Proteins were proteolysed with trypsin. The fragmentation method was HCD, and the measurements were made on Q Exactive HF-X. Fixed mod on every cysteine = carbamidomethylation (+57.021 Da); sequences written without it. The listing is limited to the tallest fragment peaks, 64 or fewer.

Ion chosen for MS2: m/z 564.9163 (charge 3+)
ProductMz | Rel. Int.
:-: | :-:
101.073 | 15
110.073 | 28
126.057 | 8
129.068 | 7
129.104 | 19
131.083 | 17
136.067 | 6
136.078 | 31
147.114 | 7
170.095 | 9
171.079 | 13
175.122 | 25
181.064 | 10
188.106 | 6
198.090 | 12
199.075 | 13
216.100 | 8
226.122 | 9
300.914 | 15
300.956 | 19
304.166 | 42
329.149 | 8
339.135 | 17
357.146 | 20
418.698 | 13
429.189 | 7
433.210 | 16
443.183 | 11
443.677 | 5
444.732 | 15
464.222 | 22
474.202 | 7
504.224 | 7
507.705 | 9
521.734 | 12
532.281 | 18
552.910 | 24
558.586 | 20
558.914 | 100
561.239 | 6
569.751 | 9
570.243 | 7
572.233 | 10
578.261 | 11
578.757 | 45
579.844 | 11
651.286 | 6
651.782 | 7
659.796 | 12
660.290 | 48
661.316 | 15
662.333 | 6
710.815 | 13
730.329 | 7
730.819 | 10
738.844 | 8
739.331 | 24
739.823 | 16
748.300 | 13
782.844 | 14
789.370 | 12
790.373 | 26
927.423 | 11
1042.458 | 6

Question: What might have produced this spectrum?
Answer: QSGTYNDHEQ(deam)VEER [99%]

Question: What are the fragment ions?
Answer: 101.073: a1 | 110.073: immonium H | 136.078: immonium Y | 175.122: y1 | 188.106: a2 | 198.090: b2-H2O | 199.075: b2-NH3 | 216.100: b2 | 304.166: y2 | 357.146: b4-NH3 | 433.210: y3 | 443.183: b8-H2O++ | 443.677: b8-NH3++ | 464.222: y7++ | 507.705: b9-H2O++ | 521.734: y8++ | 532.281: y4 | 558.914: parent-H2O+++ | 569.751: y9-H2O++ | 570.243: y9-NH3++ | 572.233: b10-H2O++ | 578.757: y9++ | 651.286: b6 | 651.782: y10-NH3++ | 660.290: y10++ | 710.815: y11++ | 730.329: y12-H2O++ | 730.819: y12-NH3++ | 739.331: y12++ | 748.300: b7-H2O | 782.844: y13++ | 790.373: y6 | 927.423: y7 | 1042.458: y8

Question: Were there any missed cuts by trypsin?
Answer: Missed cleavages: none.

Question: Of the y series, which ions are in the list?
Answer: y1, y2, y3, y4, y6, y7, y8, y9, y10, y11, y12 and y13.